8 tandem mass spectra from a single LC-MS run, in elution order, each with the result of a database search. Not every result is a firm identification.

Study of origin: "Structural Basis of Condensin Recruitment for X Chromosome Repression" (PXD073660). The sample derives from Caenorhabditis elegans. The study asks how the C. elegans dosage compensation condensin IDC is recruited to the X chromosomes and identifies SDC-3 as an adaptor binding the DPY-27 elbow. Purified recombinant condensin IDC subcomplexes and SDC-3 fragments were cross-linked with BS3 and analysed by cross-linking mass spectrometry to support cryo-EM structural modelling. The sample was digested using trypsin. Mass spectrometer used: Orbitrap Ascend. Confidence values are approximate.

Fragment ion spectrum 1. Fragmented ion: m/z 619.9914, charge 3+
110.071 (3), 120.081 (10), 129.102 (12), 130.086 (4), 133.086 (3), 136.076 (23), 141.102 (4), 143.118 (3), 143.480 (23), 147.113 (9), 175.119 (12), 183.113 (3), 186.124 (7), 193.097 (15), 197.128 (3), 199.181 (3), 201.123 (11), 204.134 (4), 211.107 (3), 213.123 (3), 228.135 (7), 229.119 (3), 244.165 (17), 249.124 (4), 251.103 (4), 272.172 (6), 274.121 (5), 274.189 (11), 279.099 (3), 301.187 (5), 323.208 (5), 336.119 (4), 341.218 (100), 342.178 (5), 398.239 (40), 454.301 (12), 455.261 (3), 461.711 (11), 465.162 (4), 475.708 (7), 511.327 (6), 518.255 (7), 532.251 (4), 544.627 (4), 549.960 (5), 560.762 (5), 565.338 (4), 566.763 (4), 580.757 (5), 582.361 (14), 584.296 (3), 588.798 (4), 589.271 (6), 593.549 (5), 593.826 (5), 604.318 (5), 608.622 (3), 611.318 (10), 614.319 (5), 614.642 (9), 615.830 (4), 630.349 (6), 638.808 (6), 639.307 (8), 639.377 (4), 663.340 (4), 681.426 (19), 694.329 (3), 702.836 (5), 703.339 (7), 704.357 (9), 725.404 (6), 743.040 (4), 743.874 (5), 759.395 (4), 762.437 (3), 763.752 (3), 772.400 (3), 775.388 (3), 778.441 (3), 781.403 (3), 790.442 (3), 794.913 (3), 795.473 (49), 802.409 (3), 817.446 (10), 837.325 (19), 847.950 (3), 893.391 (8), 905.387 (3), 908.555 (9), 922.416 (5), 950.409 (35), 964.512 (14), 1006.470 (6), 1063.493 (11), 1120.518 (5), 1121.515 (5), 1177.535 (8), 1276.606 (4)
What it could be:
* YDE[+57.0215]KEDLLNVQIPPK | 0.40
* YD[+57.0215]EKEDLLNVQIPPK | 0.20
* YDEK[+57.0215]EDLLNVQIPPK | 0.15
* YDEKED[+57.0215]LLNVQIPPK | 0.05
Neutral mass: 1856.952 Da
Annotated peaks (best match): 341.218 = y3, 795.473 = y7, 398.239 = y7^2+, 950.409 = b7, 136.076 = immonium Y, 837.325 = b6, 681.426 = y6, 244.165 = y2, 582.361 = y5, 129.102 = y1-H2O, 454.301 = y4, 201.123 = int. DL-CO, 1063.493 = b8, 147.113 = y1, 908.555 = y8, 639.307 = b10^2+ iso1, 1177.535 = b9, 228.135 = int. LN, 703.339 = b11^2+ iso1, 475.708 = b7^2+, 589.271 = b9^2+, 638.808 = b10^2+, 511.327 = y9^2+, 922.416 = a7, 323.208 = y3-H2O, 342.178 = int. NVQ, 614.319 = precursor-NH3^3+, 580.757 = b9-NH3^2+, 702.836 = b11^2+, 565.338 = y5-NH3, 532.251 = b8^2+, 1276.606 = b10, 130.086 = y1-NH3, 251.103 = a2, 465.162 = b3, 279.099 = b2, 778.441 = y7-NH3, 694.329 = b11-NH3^2+, 455.261 = int. LNVQ, 790.442 = y13^2+, 229.119 = int. DL, 847.950 = y14^2+

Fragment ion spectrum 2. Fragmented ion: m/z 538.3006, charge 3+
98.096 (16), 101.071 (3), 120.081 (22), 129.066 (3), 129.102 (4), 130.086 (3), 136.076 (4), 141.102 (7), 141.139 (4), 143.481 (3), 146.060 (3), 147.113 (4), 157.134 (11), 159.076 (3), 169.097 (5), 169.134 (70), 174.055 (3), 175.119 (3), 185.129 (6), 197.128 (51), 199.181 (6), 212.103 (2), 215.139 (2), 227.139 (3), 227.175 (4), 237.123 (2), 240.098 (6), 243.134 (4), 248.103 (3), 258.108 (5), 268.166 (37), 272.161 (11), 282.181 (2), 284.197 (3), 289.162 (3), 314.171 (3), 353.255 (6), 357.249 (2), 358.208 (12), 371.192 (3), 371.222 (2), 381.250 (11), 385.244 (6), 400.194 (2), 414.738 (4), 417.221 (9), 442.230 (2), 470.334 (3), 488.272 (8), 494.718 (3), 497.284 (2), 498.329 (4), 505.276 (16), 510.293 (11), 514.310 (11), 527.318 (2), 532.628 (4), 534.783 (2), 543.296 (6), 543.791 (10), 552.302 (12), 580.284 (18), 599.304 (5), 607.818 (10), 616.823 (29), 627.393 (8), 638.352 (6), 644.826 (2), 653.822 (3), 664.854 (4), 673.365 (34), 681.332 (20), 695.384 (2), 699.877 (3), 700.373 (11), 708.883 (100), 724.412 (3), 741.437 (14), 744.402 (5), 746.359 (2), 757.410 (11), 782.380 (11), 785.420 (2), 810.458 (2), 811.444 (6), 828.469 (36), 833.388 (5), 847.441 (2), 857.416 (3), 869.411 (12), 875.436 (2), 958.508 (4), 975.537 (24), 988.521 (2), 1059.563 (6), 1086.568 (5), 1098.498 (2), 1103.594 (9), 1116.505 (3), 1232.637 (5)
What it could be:
* [+26.0157]-VAALEQFSNLRPNK | 0.85
Monoisotopic mass: 1611.8733 Da | Error: +4.1 ppm | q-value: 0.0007 | Neutral mass: 1611.880 Da
Annotated peaks: 708.883 = y12^2+, 169.134 = a2, 197.128 = b2, 268.166 = b3, 828.469 = y7, 673.365 = y11^2+, 616.823 = y10^2+, 975.537 = y8, 120.081 = immonium F, 98.096 = a1, 741.437 = y6, 552.302 = y9^2+, 358.208 = y3, 510.293 = b5, 514.310 = y4, 381.250 = b4, 700.373 = y12-NH3^2+, 157.134 = int. AL-CO, 543.791 = y9-NH3^2+, 607.818 = y10-H2O^2+, 1103.594 = y9, 627.393 = y5, 488.272 = y8^2+, 638.352 = b6, 811.444 = y7-NH3, 543.296 = y9-H2O^2+, 240.098 = int. EQ-H2O, 353.255 = a4, 185.129 = int. AL, 744.402 = y13^2+, 1232.637 = y10, 258.108 = int. EQ, 1086.568 = y9-NH3, 414.738 = y7^2+, 147.113 = y1, 958.508 = y8-NH3, 664.854 = y11-NH3^2+, 243.134 = int. LE, 129.102 = y1-H2O, 532.628 = precursor-NH3^3+, 130.086 = y1-NH3, 699.877 = y12-H2O^2+, 724.412 = y6-NH3, 371.192 = int. LEQ, 101.071 = immonium Q, 314.171 = int. ALE, 442.230 = int. ALEQ, 215.139 = int. LE-CO, 497.284 = y4-NH3, 785.420 = b7, 371.222 = y6^2+, 212.103 = int. PN, 810.458 = y7-H2O

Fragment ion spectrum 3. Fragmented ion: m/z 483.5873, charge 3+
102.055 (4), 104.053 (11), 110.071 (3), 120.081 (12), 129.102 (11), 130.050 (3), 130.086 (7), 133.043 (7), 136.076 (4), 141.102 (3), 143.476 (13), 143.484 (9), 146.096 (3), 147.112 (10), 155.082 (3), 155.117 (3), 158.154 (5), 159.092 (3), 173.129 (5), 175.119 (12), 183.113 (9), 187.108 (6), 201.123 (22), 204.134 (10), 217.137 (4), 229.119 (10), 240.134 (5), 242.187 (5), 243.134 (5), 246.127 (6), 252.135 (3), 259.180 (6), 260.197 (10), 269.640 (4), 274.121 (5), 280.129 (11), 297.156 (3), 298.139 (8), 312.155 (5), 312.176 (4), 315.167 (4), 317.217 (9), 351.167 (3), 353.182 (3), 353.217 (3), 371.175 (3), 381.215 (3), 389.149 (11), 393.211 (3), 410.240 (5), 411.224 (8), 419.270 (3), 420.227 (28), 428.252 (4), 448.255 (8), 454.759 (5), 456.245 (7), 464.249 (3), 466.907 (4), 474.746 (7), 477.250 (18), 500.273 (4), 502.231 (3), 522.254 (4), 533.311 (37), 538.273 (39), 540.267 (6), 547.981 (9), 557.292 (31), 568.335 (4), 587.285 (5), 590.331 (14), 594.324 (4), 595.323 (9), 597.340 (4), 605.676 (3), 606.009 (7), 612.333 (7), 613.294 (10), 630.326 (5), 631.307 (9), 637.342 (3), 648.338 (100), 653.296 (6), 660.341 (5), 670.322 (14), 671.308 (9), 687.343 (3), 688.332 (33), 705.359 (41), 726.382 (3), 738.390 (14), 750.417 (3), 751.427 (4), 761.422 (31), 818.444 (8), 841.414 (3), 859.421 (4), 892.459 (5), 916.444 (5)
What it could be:
* [+57.0215]-EKIEMLDLC[+57.0215]LK | 0.40
* EK[+57.0215]IEMLDLC[+57.0215]LK | 0.30
* E[+57.0215]KIEMLDLC[+57.0215]LK | 0.05
Neutral mass: 1447.740 Da
Annotated peaks (best match): 648.338 = y5, 533.311 = y4, 688.332 = b5, 761.422 = y6, 557.292 = b4, 420.227 = y3, 201.123 = int. LD-CO, 670.322 = b5-H2O, 104.053 = immonium M, 389.149 = int. DLC[+57.0215], 129.102 = y1-H2O, 260.197 = y2, 229.119 = int. LD, 147.112 = y1, 671.308 = b5-NH3, 631.307 = y5-NH3, 298.139 = b2-NH3, 411.224 = b3-NH3, 130.086 = y1-NH3, 133.043 = immonium C(cam), 246.127 = int. LC[+57.0215]-CO, 540.267 = b4-NH3, 916.444 = b7, 410.240 = b3-H2O, 274.121 = int. LC[+57.0215], 892.459 = y7, 660.341 = a5, 243.134 = int. IE, 630.326 = y5-H2O, 242.187 = y2-H2O, 102.055 = immonium E, 315.167 = b2, 428.252 = b3, 297.156 = b2-H2O, 502.231 = int. LDLC[+57.0215], 381.215 = y6^2+

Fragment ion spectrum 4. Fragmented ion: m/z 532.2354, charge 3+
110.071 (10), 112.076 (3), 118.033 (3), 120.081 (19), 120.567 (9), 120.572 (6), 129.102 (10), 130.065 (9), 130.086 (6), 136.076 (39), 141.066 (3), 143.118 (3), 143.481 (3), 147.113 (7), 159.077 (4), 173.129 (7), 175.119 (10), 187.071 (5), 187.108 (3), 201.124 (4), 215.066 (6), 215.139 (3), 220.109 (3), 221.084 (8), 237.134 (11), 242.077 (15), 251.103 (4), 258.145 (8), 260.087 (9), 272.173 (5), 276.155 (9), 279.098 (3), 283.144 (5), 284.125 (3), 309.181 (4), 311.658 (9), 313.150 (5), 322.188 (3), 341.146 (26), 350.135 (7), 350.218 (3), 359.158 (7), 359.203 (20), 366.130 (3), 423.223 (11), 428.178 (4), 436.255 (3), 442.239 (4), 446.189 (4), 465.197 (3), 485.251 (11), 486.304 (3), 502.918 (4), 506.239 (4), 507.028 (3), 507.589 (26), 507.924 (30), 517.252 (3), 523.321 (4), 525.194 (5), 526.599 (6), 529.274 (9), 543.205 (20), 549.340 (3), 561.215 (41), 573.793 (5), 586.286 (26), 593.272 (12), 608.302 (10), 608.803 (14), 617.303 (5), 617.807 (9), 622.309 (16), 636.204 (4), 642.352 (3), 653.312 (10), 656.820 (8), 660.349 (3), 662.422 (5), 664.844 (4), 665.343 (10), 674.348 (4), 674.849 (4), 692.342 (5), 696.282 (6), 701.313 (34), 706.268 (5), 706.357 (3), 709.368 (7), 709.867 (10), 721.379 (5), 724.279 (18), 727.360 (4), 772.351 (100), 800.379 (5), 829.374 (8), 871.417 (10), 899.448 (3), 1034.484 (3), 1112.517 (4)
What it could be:
* [+57.0215]-DSVSDYVADYFEK | 0.70
* D[+57.0215]SVSDYVADYFEK | 0.05
Neutral mass: 1593.684 Da
Annotated peaks (best match): 772.351 = y6, 561.215 = b5, 136.076 = immonium Y, 701.313 = y5, 586.286 = y4, 341.146 = b3-H2O, 543.205 = b5-H2O, 120.081 = immonium F, 724.279 = b6, 242.077 = b2-H2O, 423.223 = y3, 871.417 = y7, 129.102 = y1-H2O, 276.155 = y2, 260.087 = b2, 258.145 = y2-H2O, 359.158 = b3, 147.113 = y1, 350.135 = int. ADY, 130.086 = y1-NH3, 696.282 = a6, 187.071 = int. AD, 706.268 = b6-H2O, 446.189 = b4, 428.178 = b4-H2O, 251.103 = int. DY-CO, 159.077 = int. AD-CO, 366.130 = int. SDY, 187.108 = int. SV, 1034.484 = y8, 465.197 = int. VSDY, 279.098 = int. DY

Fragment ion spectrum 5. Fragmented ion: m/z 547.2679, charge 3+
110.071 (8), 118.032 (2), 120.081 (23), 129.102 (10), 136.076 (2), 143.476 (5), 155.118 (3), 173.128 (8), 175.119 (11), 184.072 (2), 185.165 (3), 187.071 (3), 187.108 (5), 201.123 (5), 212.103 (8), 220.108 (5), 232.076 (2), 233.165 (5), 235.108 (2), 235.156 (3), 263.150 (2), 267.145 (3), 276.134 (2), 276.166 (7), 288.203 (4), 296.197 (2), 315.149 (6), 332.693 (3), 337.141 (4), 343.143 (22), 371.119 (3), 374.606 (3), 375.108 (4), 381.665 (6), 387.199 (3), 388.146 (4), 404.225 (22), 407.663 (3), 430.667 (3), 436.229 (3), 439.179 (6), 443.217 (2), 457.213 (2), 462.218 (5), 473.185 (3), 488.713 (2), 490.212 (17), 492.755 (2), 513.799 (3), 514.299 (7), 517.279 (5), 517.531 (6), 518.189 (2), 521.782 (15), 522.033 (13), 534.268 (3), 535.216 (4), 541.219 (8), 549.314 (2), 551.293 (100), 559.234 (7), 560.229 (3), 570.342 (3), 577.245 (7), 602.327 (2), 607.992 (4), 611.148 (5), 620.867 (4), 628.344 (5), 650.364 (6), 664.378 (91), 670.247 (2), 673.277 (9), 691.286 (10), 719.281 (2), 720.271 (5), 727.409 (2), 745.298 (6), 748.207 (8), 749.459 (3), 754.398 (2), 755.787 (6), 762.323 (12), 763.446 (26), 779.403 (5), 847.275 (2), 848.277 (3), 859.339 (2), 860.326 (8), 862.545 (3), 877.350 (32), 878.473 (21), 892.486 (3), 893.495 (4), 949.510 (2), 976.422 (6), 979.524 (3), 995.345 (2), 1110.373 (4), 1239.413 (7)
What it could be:
* [+26.0157]-QGMFSNADVLFQTR | 0.90
Monoisotopic mass: 1638.7824 Da | Error: -0.3 ppm | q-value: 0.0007 | Neutral mass: 1638.782 Da
Annotated peaks: 551.293 = y4, 664.378 = y5, 877.350 = b8, 763.446 = y6, 120.081 = immonium F, 343.143 = b3, 404.225 = y3, 878.473 = y7, 490.212 = b4, 762.323 = b7, 175.119 = y1, 691.286 = b6, 673.277 = b6-H2O, 860.326 = b8-NH3, 212.103 = b2, 577.245 = b5, 559.234 = b5-H2O, 276.166 = y2, 315.149 = a3, 745.298 = b7-NH3, 976.422 = b9, 462.218 = a4, 388.146 = int. SNAD, 473.185 = b4-NH3, 387.199 = y3-NH3, 187.071 = int. AD, 332.693 = y5^2+, 534.268 = y4-NH3, 267.145 = y4-H2O^2+, 859.339 = b8-H2O, 949.510 = y8, 235.108 = int. FS, 276.134 = int. FQ

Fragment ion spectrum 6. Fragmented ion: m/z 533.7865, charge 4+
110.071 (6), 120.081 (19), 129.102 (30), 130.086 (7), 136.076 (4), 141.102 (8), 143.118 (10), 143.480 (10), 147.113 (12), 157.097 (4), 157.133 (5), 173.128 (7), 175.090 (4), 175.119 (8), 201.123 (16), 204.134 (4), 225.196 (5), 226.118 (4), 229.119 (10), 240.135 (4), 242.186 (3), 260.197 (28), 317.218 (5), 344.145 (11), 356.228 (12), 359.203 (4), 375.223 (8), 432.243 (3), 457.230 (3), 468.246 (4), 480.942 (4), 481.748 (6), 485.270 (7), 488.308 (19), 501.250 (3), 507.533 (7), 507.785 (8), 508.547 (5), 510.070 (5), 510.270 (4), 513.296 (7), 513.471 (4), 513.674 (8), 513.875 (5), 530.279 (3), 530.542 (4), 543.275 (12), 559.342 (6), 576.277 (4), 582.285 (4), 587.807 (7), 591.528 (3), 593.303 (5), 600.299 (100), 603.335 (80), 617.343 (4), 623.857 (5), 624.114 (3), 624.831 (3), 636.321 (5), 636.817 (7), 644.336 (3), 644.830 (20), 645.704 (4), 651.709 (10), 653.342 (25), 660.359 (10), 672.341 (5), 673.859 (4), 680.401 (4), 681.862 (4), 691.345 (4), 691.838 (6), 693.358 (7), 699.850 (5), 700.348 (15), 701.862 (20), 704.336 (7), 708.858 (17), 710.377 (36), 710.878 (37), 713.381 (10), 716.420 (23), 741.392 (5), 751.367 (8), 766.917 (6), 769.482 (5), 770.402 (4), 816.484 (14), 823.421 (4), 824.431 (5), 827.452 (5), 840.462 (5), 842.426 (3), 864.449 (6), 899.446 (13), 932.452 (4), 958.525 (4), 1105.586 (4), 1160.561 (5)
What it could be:
* [+57.0215]-KGIEDLGEKFNQLDLDLK | 0.50
* K[+57.0215]GIEDLGEKFNQLDLDLK | 0.25
Neutral mass: 2131.117 Da
Annotated peaks (best match): 600.299 = b5, 603.335 = y5, 710.878 = y12^2+ iso1, 710.377 = y12^2+, 129.102 = y1-H2O, 260.197 = y2, 716.420 = y6, 701.862 = y12-NH3^2+, 644.830 = b11^2+, 120.081 = immonium F, 488.308 = y4, 708.858 = b12^2+, 201.123 = int. DL-CO, 700.348 = b12-NH3^2+, 899.446 = b8, 356.228 = b3, 147.113 = y1, 344.145 = int. DLD, 229.119 = int. DL, 713.381 = b6, 375.223 = y3, 130.086 = y1-NH3, 587.807 = b10^2+, 485.270 = b4, 766.917 = y13^2+, 699.850 = b12-H2O^2+, 636.321 = b11-NH3^2+, 827.452 = y7-NH3, 824.431 = y14^2+, 1105.586 = y9, 226.118 = b2-NH3, 468.246 = b4-NH3, 681.862 = y11^2+, 582.285 = b5-H2O, 770.402 = b7, 617.343 = y10^2+, 958.525 = y8, 242.186 = y2-H2O, 457.230 = int. LDLD

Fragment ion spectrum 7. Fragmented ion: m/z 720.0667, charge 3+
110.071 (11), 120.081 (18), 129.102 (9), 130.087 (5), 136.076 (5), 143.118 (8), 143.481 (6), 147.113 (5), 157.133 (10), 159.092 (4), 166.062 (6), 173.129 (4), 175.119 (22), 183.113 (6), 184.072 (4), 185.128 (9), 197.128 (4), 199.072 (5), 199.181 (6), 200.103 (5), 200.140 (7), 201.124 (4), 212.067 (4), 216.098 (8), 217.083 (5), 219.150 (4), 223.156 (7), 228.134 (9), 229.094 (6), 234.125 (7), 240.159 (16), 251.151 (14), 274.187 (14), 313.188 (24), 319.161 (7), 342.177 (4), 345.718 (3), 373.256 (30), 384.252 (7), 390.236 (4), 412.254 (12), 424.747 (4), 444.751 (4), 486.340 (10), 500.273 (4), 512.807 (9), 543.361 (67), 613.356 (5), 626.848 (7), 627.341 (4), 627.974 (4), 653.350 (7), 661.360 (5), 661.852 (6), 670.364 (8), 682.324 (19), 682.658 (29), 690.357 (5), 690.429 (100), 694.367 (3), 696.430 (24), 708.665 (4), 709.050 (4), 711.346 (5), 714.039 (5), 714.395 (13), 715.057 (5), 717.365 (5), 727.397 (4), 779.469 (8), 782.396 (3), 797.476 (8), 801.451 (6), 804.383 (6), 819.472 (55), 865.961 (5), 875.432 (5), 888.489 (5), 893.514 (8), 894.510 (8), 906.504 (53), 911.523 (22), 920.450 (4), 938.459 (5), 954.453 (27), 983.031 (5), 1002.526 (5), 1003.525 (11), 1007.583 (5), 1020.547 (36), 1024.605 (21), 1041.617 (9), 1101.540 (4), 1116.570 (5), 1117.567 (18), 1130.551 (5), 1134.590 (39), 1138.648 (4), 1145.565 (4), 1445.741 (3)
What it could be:
* KLAQVK[+27.9949]TNINNSEFGIVVR | 0.90
Monoisotopic mass: 2157.1906 Da | Error: -5.7 ppm | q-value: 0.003 | Neutral mass: 2157.178 Da
Annotated peaks: 690.429 = y6, 543.361 = y5, 819.472 = y7, 906.504 = y8, 1134.590 = y10, 1020.547 = y9, 373.256 = y3, 313.188 = int. LAQ, 175.119 = y1, 911.523 = b8, 1024.605 = b9, 1117.567 = y10-NH3, 120.081 = immonium F, 274.187 = y2, 714.395 = precursor-NH3^3+, 412.254 = int. LAQV, 1003.525 = y9-NH3, 486.340 = y4, 157.133 = int. LA-CO, 185.128 = int. LA, 228.134 = int. QV, 512.807 = b9^2+, 670.364 = b12^2+, 894.510 = b8-NH3, 779.469 = b7-H2O, 893.514 = b8-H2O, 216.098 = int. TN, 626.848 = b11^2+, 200.140 = int. QV-CO, 661.852 = b12-NH3^2+, 229.094 = int. NN, 661.360 = b12-H2O^2+, 1007.583 = b9-NH3, 888.489 = y8-H2O, 1116.570 = y10-H2O, 199.072 = int. SE-H2O, 200.103 = int. AQ, 217.083 = int. SE, 1138.648 = b10, 444.751 = y8-H2O^2+, 342.177 = int. NIN, 345.718 = y6^2+, 1445.741 = y13-NH3

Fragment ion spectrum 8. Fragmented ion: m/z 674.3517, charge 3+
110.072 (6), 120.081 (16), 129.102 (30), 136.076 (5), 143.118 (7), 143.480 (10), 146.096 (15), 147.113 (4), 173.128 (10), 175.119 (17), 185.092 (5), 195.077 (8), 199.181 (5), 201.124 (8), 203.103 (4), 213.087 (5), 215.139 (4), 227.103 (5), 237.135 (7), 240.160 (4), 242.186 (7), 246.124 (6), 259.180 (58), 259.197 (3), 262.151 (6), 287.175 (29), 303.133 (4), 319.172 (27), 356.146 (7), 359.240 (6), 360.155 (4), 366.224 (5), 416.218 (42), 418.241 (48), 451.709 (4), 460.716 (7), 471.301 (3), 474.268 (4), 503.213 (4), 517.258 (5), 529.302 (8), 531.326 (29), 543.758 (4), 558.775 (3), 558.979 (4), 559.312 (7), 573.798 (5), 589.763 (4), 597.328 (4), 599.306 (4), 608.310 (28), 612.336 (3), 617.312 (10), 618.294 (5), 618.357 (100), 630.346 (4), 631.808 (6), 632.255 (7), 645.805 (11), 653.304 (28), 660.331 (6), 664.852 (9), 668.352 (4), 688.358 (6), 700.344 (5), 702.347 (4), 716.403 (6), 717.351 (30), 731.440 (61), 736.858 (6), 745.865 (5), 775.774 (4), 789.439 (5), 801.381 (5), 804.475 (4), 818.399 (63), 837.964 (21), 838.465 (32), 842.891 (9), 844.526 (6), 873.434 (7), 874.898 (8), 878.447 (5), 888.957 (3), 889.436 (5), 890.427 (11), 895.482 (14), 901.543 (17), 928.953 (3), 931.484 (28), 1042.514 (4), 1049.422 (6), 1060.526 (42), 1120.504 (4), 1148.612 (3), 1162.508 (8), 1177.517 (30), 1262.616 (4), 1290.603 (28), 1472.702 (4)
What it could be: unassigned
Neutral mass: 2020.033 Da